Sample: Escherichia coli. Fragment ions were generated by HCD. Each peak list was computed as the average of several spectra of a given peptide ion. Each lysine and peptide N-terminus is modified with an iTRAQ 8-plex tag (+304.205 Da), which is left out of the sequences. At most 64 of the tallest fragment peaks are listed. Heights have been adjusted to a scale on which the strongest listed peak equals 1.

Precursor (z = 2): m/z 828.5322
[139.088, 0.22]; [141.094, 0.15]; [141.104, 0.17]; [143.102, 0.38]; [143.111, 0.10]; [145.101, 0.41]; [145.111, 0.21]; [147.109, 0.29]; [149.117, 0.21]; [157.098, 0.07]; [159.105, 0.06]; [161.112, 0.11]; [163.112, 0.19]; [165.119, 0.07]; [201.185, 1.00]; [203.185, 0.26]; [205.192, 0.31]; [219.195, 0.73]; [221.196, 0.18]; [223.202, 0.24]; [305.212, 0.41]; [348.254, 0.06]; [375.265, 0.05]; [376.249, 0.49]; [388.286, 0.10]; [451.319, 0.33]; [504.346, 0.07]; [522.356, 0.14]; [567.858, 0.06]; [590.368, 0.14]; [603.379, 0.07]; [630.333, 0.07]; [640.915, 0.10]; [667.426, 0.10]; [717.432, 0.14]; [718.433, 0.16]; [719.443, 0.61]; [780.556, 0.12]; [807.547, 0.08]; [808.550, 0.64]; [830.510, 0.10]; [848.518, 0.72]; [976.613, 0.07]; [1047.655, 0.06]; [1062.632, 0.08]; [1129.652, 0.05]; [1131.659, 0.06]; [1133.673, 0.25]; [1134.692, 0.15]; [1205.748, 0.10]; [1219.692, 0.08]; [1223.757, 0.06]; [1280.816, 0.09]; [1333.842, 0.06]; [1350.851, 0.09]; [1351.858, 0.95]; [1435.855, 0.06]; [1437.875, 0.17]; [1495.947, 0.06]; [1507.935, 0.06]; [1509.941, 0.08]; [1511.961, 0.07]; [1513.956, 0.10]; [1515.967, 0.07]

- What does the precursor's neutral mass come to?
  1655.050 Da, i.e. (m/z − 1.00728) × 2.

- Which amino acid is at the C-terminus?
  Lysine (K).

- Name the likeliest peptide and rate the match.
  AKPTQAK (confidence 95%)

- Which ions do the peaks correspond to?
  848.518: y5, 808.550: b2, 376.249: b1, 305.212: tag ion, 451.319: y1, 522.356: y2, 780.556: a2, 1205.748: b6, 830.510: y5-18, 640.915: y6^2, 1280.816: y6, 504.346: y2-18, 603.379: b6^2, 567.858: b5^2, 348.254: a1

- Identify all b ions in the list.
  b1, b2, b5 and b6.